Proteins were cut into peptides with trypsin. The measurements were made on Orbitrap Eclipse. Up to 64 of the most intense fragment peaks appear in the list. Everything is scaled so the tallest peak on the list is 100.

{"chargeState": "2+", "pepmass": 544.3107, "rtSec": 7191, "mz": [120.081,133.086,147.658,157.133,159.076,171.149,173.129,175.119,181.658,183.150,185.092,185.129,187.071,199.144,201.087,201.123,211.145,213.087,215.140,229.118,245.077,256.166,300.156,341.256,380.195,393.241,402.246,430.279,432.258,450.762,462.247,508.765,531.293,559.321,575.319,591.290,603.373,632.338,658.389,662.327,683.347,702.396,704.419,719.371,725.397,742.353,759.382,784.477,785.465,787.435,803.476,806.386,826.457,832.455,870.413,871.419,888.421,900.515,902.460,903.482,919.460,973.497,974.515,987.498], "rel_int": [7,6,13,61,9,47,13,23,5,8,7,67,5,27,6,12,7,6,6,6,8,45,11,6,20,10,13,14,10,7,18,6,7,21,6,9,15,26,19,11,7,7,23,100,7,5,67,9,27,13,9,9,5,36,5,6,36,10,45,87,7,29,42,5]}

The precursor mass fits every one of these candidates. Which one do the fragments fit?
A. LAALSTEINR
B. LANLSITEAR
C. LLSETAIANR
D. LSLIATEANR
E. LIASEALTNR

A fits best. In terms of matched b and y ions, the counts are 9 for A, 4 for B, 2 for C, 3 for D and 2 for E.

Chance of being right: 0.99
Identified fragments:
157.133	a2
173.129	int. LS-CO
175.119	y1
185.129	b2
201.123	int. LS
256.166	b3
402.246	y3
531.293	y4
632.338	y5
719.371	y6
832.455	y7
903.482	y8
Likely also present: IADEVEAALR, 2+, precursor 543.79. Ions: b3 300.156, y4 430.279, y5 559.321, y6 658.389, y7 787.435, y8 902.460, y9 973.497